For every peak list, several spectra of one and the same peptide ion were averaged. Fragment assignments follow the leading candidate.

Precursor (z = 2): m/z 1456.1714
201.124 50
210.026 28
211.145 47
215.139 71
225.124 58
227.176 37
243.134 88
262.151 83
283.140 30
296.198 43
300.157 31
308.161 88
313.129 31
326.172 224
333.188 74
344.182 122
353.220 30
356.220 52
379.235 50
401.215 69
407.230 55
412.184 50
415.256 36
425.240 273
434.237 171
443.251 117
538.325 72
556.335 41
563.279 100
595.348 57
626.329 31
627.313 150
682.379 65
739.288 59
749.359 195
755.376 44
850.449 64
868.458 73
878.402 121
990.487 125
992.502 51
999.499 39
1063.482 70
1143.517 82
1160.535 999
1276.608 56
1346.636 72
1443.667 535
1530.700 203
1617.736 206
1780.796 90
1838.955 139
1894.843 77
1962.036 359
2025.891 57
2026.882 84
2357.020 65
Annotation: 1160.535 = y10, 1443.667 = y12, 425.240 = b4-H2O, 326.172 = b3-H2O, 1617.736 = y14, 1530.700 = y13, 749.359 = y6, 434.237 = y4, 344.182 = b3, 878.402 = y7, 443.251 = b4, 563.279 = y5, 1780.796 = y15, 243.134 = b2, 2026.882 = y17 isotope, 262.151 = y2, 1143.517 = y10-NH3, 1894.843 = y16, 333.188 = y3, 868.458 = b8-H2O, 538.325 = b5-H2O, 215.139 = a2, 1063.482 = y9, 682.379 = b7-H2O, 225.124 = b2-H2O, 595.348 = b6-H2O, 2025.891 = y17, 1276.608 = b11-H2O, 201.124 = int TV, 412.184 = int PGQE, 556.335 = b5, 999.499 = b9-H2O, 415.256 = a4, 283.140 = int PGQ
Best match: ELTVIGSWMNYSSPWPGQEWETASR [0.99]
PTMs: none
Explained intensity: 73%
Backbone bonds with an ion: 18 of 24
From protein: Galactitol 1-phosphate 5-dehydrogenase (gatD, P0A9S3)
Residues: 280-304
Protein's organism: Escherichia coli

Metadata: Sampled organism(s): Escherichia coli. Fragmentation was carried out by HCD.